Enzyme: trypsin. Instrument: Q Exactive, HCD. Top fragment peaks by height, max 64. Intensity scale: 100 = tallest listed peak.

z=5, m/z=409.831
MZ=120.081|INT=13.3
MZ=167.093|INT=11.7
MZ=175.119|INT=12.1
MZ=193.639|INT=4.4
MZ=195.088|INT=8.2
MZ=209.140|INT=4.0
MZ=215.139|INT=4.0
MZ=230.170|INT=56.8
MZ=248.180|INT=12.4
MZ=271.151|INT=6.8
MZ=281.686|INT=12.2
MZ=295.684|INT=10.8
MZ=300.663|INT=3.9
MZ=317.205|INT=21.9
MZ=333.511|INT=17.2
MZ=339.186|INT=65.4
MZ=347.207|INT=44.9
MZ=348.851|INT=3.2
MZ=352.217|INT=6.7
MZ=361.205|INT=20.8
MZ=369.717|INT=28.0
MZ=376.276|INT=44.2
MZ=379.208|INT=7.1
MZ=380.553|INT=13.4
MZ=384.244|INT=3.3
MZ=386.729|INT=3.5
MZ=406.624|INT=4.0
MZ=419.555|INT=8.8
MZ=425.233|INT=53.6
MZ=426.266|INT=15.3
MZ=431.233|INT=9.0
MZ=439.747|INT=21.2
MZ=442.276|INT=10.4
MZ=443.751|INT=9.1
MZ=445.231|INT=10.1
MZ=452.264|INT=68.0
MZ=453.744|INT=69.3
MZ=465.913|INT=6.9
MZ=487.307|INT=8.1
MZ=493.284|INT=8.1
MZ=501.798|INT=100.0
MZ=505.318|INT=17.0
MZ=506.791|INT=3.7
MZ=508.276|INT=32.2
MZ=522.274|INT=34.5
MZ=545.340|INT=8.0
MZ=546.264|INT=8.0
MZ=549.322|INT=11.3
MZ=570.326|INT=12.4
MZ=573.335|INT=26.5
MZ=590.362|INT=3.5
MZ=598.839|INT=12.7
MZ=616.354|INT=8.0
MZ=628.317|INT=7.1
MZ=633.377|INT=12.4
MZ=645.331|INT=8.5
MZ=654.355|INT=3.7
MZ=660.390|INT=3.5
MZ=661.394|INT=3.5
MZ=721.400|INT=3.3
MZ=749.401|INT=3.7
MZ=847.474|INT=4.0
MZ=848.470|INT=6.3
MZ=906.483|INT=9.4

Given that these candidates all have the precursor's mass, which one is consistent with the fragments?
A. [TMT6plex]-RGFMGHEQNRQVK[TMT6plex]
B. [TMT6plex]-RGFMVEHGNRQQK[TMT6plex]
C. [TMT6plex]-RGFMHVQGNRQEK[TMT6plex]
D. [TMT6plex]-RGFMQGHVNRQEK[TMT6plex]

[TMT6plex]-RGFMQGHVNRQEK[TMT6plex], choice D. Matched fragment ions of the b and y series: 7 for A, 6 for B, 10 for C and 18 for D.

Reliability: 0.99
Fragment ions: 120.08 is immonium F; 167.09 is int GH-CO; 193.64 is b1++; 195.09 is int GH; 230.17 is tag ion; 271.15 is int NR; 295.68 is b3++; 361.21 is b4++; 376.28 is y1; 380.55 is y7+++; 386.73 is y4-NH3++; 419.56 is b9+++; 425.23 is b5++; 426.27 is b2-NH3; 443.75 is y5-NH3++; 445.23 is b6-NH3++; 452.26 is y5++; 453.74 is b6++; 487.31 is y2-H2O; 493.28 is y6-NH3++; 501.80 is y6++; 505.32 is y2; 522.27 is b7++; 570.33 is y7++; 573.34 is b3-NH3; 590.36 is b3; 598.84 is y8++; 616.35 is y3-NH3; 633.38 is y3; 654.36 is y9-NH3++; 721.40 is b4; 906.48 is b6